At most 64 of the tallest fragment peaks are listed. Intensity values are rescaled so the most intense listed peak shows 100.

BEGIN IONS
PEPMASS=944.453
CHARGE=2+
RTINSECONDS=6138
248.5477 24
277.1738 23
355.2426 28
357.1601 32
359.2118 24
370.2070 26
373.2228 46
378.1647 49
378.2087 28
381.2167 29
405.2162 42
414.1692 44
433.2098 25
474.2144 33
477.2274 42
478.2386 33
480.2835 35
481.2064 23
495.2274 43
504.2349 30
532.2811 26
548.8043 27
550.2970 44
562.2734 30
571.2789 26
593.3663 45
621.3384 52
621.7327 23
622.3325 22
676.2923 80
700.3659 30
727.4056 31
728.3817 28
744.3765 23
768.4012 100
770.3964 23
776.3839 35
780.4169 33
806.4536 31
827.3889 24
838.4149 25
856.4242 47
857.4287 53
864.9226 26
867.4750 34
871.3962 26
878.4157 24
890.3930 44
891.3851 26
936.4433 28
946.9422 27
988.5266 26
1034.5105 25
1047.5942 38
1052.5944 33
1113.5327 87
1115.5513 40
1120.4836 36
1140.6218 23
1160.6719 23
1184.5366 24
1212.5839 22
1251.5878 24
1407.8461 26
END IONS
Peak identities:
y(6)+ 768.4012
y(9)+ 1113.5327
b(6)+ 676.2923
y(5)+ 621.3384
y(4)+ 550.2970
b(8)+ 890.3930
b(10)+ 1120.4836
y(7)+ 867.4750
y(4)-H2O+ 532.2811
b(4)+ 433.2098
FAS[Formyl]F internal 481.2064
Assignment: FGVEQDVDMVFAS[Formyl]FIR (85%); else none of these (15%)
Elemental formula: C86H126N20O26S
Calculated monoisotopic mass: 1886.8873 Da
From protein: Pyruvate kinase PKM (PKM, P14618)
Location: 231-246
Measured neutral mass: 1886.891 Da
Order taken from the database: F1-E4, Q5-D6, S13-R16

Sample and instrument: The sample was obtained from Homo sapiens. Sample conditions: material: cerebral cortex; clinical group: chronic traumatic encephalopathy; extract: sarkosyl-insoluble fraction. The proteins underwent trypsin digestion. Instrument = timsTOF Pro.